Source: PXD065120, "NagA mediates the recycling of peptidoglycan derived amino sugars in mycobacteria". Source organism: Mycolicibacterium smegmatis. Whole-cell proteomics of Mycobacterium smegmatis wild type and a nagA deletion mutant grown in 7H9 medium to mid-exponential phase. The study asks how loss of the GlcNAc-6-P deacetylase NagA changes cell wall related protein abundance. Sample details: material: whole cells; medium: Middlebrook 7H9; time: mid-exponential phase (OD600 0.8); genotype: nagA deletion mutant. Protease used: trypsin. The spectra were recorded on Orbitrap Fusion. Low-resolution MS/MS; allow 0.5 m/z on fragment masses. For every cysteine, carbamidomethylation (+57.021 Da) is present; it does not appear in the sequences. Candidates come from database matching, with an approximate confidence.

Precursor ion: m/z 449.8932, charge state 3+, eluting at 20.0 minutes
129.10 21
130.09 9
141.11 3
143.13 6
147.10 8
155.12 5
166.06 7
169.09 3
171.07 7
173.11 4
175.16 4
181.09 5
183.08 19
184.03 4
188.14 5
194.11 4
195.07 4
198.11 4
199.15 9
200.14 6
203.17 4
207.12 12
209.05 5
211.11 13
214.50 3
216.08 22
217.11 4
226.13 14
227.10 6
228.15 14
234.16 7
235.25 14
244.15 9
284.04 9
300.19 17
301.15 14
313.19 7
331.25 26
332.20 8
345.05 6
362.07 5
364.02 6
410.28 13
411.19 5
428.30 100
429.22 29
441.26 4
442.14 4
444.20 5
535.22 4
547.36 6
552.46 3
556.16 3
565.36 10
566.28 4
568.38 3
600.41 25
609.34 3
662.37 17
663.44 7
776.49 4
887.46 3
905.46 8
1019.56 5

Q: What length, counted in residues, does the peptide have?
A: Number of residues: 12.

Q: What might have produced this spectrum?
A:
- LNTNENPHPPSK (99%)

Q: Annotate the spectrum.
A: 147.10: y(1), 234.16: y(2), 331.25: y(3), 428.30: y(4), 565.36: y(5), 662.37: y(6), 776.49: y(7), 905.46: y(8), 1019.56: y(9), 228.15: b(2), 129.10: y(1)-H2O, 313.19: y(3)-H2O, 410.28: y(4)-H2O, 547.36: y(5)-H2O, 887.46: y(8)-H2O, 211.11: b(2)-NH3, 429.22: y(4) iso1, 566.28: y(5) iso1, 663.44: y(6) iso1